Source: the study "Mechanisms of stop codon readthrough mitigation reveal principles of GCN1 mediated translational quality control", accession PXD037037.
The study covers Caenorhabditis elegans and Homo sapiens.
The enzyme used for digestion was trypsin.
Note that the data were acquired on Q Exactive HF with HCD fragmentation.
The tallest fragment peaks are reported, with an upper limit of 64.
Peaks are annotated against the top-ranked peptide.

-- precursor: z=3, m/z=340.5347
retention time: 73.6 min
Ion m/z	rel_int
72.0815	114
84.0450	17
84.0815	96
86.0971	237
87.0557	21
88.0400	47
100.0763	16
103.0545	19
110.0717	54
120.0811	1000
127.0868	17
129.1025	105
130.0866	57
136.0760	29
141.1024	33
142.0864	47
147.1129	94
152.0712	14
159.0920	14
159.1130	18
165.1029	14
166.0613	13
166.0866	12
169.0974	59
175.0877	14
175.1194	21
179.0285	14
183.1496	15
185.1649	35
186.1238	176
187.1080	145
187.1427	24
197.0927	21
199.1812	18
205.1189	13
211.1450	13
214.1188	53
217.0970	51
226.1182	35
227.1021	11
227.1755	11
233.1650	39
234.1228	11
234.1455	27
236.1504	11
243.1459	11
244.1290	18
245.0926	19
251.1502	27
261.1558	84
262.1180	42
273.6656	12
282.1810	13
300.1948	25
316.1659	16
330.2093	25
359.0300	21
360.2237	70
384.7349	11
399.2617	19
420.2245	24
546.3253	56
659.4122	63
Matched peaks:
147.1129  y1 +K
261.1558  y2 +N
360.2237  y3 +V
546.3253  y4 +K(cm)
273.6656  y4++
659.4122  y5 +L
330.2093  y5++
262.1180  b2 +FN
129.1025  y1-H2O
130.0866  y1-NH3
243.1459  y2-H2O
244.1290  y2-NH3
245.0926  b2-NH3
234.1228  a2
186.1238  internal-NV-CO
214.1188  internal-NV
399.2617  internal-VLK(cm)
72.0815  imm(V)
84.0815  imm(K-NH3)
86.0971  imm(L/I)
87.0557  imm(N)
120.0811  imm(F)
Rank 1: FNVLK(cm)VNK - more likely than not, 75%
Observed mass: 1018.582 Da